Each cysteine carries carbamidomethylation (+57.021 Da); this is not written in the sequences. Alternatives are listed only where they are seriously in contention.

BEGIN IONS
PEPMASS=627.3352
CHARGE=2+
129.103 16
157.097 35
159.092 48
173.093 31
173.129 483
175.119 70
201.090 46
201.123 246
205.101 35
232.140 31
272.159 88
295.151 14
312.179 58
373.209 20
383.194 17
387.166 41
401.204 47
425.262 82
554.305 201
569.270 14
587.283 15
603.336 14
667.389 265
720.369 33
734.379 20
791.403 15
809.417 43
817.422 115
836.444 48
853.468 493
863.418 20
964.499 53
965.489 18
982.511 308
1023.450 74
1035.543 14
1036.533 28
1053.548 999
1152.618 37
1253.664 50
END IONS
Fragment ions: y1 +R = 175.119; y2 +H = 312.179; y3 +L = 425.262; y4 +E = 554.305; y5 +I = 667.389; y6 +W = 853.468; y7 +E = 982.511; y8 +A = 1053.548; y9 +V = 1152.618; b2 +TV = 201.123; b3 +A = 272.159; b4 +E = 401.204; b5 +W = 587.283; y2-NH3 = 295.151; y6-NH3 = 836.444; y7-H2O = 964.499; y7-NH3 = 965.489; y8-H2O = 1035.543; b4-H2O = 383.194; b5-H2O = 569.270; a2 = 173.129; a4 = 373.209; p = 1253.664; int(AEW) = 387.166; W immonium = 159.092
Candidates, best first:
1) TVAEWIELHR - 0.99
Modifications: none; Mass error: -0.5 ppm; Intensity explained: 87%; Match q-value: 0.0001; Neutral mass: 1252.656 Da

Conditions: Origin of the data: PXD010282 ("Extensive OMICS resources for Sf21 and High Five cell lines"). Species listed for the study: Spodoptera frugiperda and Trichoplusia ni. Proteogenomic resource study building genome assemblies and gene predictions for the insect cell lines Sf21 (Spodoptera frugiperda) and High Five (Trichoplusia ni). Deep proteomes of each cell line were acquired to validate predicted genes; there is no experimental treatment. Experimental condition: strain: High Five; material: cells; extract: tryptic peptides, high pH reversed-phase prefractionated; method: MaxQuant Andromeda peak list, HCD FTMS. Digest: trypsin. Charge deconvolution was applied to those fragments whose charge was readable.